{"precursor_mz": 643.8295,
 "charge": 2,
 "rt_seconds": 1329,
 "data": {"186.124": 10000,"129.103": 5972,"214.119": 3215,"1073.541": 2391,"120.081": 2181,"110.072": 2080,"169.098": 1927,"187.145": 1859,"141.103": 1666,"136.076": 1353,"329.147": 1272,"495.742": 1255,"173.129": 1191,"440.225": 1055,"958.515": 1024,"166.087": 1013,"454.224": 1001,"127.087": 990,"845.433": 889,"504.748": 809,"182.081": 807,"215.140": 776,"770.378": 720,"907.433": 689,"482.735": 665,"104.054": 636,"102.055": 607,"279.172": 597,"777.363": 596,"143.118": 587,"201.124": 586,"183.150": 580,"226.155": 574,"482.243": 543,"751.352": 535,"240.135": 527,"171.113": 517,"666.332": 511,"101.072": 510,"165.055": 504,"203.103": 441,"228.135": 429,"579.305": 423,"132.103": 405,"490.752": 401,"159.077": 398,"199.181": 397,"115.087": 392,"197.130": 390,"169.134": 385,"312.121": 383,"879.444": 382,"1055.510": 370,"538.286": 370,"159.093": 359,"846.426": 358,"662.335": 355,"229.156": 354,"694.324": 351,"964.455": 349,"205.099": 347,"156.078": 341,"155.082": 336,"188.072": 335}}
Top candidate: NVDLGRDHTLF (99%)
Modified residues: none
Error: +2.3 ppm
Matched intensity: 53%
Bond coverage: 7 of 10
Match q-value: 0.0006
Species: Nitrospira moscoviensis
Neutral mass: 1285.644 Da
Residues whose order the peaks leave open: N1-V2, G5-D7
Identified fragments:
186.124: a2
214.119: b2
1073.541: y9
120.081: immonium F
110.072: immonium H
187.145: int TL-CO
329.147: b3
495.742: b9-H2O²⁺
958.515: y8
166.087: y1
454.224: b8²⁺
845.433: y7
504.748: b9²⁺
215.140: int TL
770.378: b7
907.433: b8
279.172: y2
143.118: int LG-CO
171.113: int LG
197.130: int TL-H2O
312.121: b3-NH3
879.444: a8

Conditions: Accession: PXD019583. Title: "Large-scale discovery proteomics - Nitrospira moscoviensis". Organism(s): Nitrospira moscoviensis. Experimental condition: strain: M-1; genome: NZ_CP011801.1; material: cells; medium: NOB mineral salts medium with nitrite; setting: membrane bioreactor, steady state; extract: membrane protein fraction (DDM solubilised). Digested with chymotrypsin. Mass spectrometer: Q Exactive.